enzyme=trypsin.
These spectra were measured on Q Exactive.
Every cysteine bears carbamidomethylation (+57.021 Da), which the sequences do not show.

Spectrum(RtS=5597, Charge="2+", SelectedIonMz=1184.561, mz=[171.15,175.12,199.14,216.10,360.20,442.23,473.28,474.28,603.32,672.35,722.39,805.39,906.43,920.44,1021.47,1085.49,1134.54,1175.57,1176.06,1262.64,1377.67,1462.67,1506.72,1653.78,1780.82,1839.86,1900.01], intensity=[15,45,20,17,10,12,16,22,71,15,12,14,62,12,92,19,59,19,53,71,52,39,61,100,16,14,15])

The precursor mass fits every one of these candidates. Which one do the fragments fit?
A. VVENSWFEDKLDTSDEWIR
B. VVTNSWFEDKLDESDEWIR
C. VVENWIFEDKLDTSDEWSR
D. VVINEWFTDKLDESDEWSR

(A)
Counting the matched b and y ions gives 17 for A, 6 for B, 4 for C and 3 for D.

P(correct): 99%
Peak assignments: y1 175.12; y3 474.28; y4 603.32; y6 805.39; y7 906.43; y8 1021.47; y9 1134.54; y10 1262.64; y11 1377.67; y12 1506.72; y13 1653.78; y14 1839.86; y14++ 920.44; y17++ 1085.49; b2 199.14; b4 442.23; b12 1462.67; a2 171.15; parent-H2O++ 1175.57; parent-NH3++ 1176.06